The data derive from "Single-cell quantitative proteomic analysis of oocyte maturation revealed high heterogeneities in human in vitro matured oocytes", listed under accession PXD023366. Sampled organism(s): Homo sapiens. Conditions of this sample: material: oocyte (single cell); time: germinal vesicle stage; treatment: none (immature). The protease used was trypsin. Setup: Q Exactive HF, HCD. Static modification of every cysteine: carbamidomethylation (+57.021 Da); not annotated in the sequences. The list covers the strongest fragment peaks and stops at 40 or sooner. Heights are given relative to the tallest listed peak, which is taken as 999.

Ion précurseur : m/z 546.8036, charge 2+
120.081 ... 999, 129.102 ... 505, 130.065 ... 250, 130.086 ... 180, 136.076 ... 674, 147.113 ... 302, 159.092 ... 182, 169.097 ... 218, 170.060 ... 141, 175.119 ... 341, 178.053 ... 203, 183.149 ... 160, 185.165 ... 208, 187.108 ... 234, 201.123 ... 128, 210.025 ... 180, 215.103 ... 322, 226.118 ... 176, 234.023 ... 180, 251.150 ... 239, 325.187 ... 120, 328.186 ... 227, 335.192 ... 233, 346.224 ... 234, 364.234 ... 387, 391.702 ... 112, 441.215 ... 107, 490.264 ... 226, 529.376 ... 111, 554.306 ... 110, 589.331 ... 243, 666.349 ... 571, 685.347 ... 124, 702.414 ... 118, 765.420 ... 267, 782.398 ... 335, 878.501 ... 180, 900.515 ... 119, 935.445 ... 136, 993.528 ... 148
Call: VDLVTMVTSK
ID confidence: almost certain, 99%
Formula: C47H85N11O16S
Error: +2.7 ppm
Backbone bonds with an ion: 6 of 9
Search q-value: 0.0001
Protein match: Glutamine-dependent NAD(+) synthetase (NADSYN1, Q6IA69)
Observed mass: 1091.593 Da
Peak annotations: 147.11 -> y1 | 335.19 -> y3 | 666.35 -> y6 | 765.42 -> y7 | 878.50 -> y8 | 993.53 -> y9 | 215.10 -> b2 | 328.19 -> b3 | 129.10 -> y1-H2O | 130.09 -> y1-NH3 | 187.11 -> a2
Probably mixed in: KVPQVSTPTLVEVSR (3+, m/z 547.32): 175.12 -> y1 | 490.26 -> y4 | 589.33 -> y5 | 702.41 -> y6 | 900.52 -> y8